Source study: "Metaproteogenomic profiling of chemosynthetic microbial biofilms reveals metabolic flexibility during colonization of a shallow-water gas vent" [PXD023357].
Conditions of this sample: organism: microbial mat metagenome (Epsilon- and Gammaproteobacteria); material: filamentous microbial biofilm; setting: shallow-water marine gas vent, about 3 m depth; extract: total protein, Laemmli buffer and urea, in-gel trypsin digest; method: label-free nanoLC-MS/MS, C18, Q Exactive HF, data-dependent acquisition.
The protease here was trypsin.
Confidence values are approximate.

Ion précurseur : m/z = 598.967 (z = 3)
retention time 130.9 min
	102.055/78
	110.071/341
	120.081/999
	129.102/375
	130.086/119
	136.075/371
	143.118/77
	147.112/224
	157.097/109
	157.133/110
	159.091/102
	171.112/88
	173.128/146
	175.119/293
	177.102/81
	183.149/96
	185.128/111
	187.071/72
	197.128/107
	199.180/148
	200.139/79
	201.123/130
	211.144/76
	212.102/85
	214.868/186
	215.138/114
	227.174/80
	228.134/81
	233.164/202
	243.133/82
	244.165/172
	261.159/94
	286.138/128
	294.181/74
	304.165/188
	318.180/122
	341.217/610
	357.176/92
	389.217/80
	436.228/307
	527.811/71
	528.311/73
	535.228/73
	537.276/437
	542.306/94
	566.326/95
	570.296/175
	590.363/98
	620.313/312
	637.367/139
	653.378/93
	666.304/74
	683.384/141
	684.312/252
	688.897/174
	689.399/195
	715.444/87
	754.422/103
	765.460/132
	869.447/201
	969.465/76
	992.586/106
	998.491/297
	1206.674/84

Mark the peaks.
mz,ion
175.119,y1 +R
436.228,y4 +GFG
537.276,y5 +T
684.312,y6 +M(ox)
570.296,b5
683.384,b6 +I
754.422,b7 +A
869.447,b8 +D
998.491,b9 +E
620.313,y6-CH4SO
666.304,y6-H2O
542.306,a5
102.055,imm. E
110.071,imm. H
120.081,imm. F
136.075,imm. Y

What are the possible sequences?
YGVHLIADEIM(ox)TGFGR
Conf.: 99%
Could also be: n/a